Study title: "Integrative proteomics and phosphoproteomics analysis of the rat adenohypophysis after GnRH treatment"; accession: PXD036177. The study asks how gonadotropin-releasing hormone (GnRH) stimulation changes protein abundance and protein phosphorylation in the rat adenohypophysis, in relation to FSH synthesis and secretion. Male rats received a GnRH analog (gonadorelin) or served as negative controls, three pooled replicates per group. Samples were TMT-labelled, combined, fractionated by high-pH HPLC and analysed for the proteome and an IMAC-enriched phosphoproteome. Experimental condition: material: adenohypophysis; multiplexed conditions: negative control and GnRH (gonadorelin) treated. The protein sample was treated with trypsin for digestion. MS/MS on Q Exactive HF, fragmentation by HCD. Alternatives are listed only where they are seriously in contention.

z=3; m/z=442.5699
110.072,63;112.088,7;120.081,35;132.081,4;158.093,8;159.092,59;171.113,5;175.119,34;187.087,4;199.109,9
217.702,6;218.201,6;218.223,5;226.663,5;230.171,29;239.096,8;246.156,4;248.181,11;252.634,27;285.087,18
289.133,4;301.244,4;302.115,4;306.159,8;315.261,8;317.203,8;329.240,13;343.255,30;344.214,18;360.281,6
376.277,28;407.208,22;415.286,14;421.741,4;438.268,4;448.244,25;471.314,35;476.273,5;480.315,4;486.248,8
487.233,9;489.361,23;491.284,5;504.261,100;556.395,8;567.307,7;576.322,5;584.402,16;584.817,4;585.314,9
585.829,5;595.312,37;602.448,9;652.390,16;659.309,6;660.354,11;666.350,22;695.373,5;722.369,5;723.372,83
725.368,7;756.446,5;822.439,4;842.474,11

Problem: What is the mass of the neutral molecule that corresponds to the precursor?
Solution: 1324.688 Da, calculated as (m/z − 1.00728) × 3.

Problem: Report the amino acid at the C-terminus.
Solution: The residue is arginine (R).

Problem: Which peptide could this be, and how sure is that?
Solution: [TMT6plex]-SMFAGVPTMR (prob. 99%)

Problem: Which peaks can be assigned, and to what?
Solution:
R-NH3 immonium: 112.088
F immonium: 120.081
y1-NH3: 158.093
PT-CO internal: 171.113
y1: 175.119
PT internal: 199.109
tag ion: 230.171
y4^2: 252.634
y2-NH3: 289.133
y2: 306.159
b1: 317.203
y3: 407.208
b2: 448.244
y4-H2O: 486.248
y4-NH3: 487.233
y4: 504.261
y5-H2O: 585.314
b3: 595.312
y6: 660.354
b4: 666.350
a5: 695.373
b5: 723.372
b6: 822.439

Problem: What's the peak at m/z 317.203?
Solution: The peak at m/z 317.203 is the ion b1, which here means the first residue (S), charge 1+.

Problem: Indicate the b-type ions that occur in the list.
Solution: b1, b2, b3, b4, b5 and b6.

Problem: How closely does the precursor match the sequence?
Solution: The expected m/z is 442.5684, making the error +3.3 ppm.

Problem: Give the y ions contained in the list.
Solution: y1, y2, y3, y4 and y6.